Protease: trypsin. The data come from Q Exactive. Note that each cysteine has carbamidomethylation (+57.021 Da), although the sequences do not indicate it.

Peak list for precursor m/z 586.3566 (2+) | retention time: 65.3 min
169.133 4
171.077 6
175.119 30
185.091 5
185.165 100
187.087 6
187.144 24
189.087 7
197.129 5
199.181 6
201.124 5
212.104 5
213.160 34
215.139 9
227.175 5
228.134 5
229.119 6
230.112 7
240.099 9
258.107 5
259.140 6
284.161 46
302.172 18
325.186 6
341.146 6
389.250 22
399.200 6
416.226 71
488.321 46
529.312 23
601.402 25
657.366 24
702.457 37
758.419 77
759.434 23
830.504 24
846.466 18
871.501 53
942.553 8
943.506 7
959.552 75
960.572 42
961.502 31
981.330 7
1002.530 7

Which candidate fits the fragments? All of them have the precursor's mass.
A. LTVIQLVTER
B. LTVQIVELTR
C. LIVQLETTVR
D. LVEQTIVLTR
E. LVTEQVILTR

Answer: D
Match counts for b and y ions: 2 for A, 3 for B, 3 for C, 8 for D and 5 for E.

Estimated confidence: confident
Peaks accounted for:
y1 175.119
a2 185.165
internal-TI-CO 187.144
internal-TI-H2O 197.129
internal-VE-CO 201.124
internal-QT-H2O 212.104
b2 213.160
internal-TI 215.139
internal-VE 229.119
internal-QT 230.112
internal-EQ-H2O 240.099
internal-EQ 258.107
y2-NH3 259.140
y3 389.250
y4 488.321
y5 601.402
y6 702.457
y7 830.504
y8 959.552